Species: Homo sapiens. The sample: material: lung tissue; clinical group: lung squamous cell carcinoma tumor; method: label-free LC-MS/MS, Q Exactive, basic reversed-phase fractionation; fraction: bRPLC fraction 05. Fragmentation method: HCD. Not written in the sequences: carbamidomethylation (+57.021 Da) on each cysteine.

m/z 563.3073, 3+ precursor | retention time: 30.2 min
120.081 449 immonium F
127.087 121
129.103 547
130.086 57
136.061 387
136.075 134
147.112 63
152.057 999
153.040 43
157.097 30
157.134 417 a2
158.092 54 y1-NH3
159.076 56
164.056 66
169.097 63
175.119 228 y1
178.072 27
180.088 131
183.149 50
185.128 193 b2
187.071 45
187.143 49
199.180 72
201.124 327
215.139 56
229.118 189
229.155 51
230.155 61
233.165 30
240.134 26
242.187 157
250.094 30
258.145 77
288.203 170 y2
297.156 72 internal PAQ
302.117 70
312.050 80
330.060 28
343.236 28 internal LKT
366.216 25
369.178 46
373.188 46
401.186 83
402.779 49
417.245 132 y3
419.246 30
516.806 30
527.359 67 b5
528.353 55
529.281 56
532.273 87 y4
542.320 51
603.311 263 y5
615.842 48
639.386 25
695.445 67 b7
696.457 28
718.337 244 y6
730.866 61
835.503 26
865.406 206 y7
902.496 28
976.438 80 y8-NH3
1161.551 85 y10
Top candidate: ALLKTPAQFDADELR 0.99
PTMs: none; Molecular formula: C75H122N20O24; Calculated mass: 1686.8941 Da; Intensity explained: 37%; Protein match: Annexin A1 (ANXA1, P04083); Position in protein: 110-124; Organism: Homo sapiens